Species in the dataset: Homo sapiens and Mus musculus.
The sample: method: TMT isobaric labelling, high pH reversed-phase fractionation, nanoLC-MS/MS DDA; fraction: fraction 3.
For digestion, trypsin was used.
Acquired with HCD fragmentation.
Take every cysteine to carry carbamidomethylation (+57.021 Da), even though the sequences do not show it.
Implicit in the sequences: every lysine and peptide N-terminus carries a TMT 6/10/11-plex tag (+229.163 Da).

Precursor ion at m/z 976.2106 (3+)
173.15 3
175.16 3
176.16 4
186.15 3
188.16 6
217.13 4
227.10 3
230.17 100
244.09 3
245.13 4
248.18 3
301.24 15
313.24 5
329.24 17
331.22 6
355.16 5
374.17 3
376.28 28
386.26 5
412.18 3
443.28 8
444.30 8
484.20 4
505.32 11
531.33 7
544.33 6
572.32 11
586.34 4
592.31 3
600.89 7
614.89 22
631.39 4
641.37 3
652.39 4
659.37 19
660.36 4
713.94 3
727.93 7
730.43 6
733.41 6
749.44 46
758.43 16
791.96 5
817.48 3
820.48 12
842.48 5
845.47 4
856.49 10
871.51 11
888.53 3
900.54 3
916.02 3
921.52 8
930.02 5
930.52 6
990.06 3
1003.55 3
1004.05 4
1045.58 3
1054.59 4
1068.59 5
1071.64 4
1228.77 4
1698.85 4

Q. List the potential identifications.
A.
* VNESVIKPEQEFFTAPFEK [0.99]

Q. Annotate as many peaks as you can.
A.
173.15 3 ?
175.16 3 ?
176.16 4 ?
186.15 3 ?
188.16 6 ?
217.13 4 internal-PF-CO
227.10 3 internal-PE
230.17 100 tag ion
244.09 3 internal-NE
245.13 4 internal-PF
248.18 3 ?
301.24 15 a1
313.24 5 ?
329.24 17 b1
331.22 6 ?
355.16 5 internal-PEQ
374.17 3 internal-PFE
376.28 28 y1
386.26 5 ?
412.18 3 ?
443.28 8 b2
444.30 8 ?
484.20 4 internal-PEQE
505.32 11 y2
531.33 7 ?
544.33 6 a3
572.32 11 b3
586.34 4 ?
592.31 3 ?
600.89 7 ?
614.89 22 b7^2
631.39 4 ?
641.37 3 ?
652.39 4 y3
659.37 19 ?
660.36 4 ?
713.94 3 ?
727.93 7 b9^2
730.43 6 a5
733.41 6 ?
749.44 46 y4
758.43 16 b5
791.96 5 b10^2
817.48 3 ?
820.48 12 y5
842.48 5 ?
845.47 4 ?
856.49 10 b11^2
871.51 11 b6
888.53 3 ?
900.54 3 ?
916.02 3 ?
921.52 8 y6
930.02 5 b12^2
930.52 6 b12^2 13C
990.06 3 ?
1003.55 3 b13^2
1004.05 4 b13^2 13C
1045.58 3 ?
1054.59 4 ?
1068.59 5 y7
1071.64 4 ?
1228.77 4 b7
1698.85 4 y12

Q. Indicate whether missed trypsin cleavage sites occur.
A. None were missed.

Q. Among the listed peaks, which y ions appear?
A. y1, y2, y3, y4, y5, y6, y7 and y12.

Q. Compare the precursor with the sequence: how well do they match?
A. The calculated m/z equals 976.2105; accordingly, the error equals +0.1 ppm.